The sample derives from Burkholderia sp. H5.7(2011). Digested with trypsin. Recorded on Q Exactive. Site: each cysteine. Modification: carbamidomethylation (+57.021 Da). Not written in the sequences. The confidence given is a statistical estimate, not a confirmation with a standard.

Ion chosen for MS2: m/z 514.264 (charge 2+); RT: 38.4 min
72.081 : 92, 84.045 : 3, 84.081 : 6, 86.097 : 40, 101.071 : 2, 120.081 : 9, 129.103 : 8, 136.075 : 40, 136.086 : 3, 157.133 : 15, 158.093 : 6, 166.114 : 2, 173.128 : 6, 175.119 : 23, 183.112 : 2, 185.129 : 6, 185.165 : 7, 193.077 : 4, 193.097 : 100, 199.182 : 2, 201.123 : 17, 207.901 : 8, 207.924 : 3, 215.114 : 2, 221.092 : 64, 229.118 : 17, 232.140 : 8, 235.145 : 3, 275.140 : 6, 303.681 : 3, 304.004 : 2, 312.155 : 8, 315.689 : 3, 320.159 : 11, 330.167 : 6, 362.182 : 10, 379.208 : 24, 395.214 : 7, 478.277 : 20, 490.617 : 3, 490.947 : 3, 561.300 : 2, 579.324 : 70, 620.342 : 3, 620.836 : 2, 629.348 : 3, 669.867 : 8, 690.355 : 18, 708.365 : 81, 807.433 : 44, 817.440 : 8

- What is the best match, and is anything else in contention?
  GYVETVFGR, almost certain, 99%

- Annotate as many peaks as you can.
  193.097 [a2] | 72.081 [imm(V)] | 708.365 [y6] | 579.324 [y5] | 221.092 [b2] | 807.433 [y7] | 136.075 [imm(Y)] | 379.208 [y3] | 175.119 [y1] | 478.277 [y4] | 690.355 [y6-H2O] | 229.118 [internal VE] | 201.123 [internal TV] | 320.159 [b3] | 362.182 [y3-NH3] | 120.081 [imm(F)] | 312.155 [internal VET-H2O] | 232.140 [y2] | 395.214 [y7-H2O^2] | 330.167 [internal VET] | 173.128 [internal TV-CO] | 158.093 [y1-NH3] | 84.045 [imm(E-H2O)] | 215.114 [y2-NH3] | 183.112 [internal TV-H2O]

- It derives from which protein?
  DNA polymerase I (polA, A0AAQ0FBF8, Burkholderia cepacia), residues 802 to 810; number of other genes with the same peptide: 1.

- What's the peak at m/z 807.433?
  The peak at m/z 807.433 is the ion y7, which here means the last 7 residues (VETVFGR), charge 1+.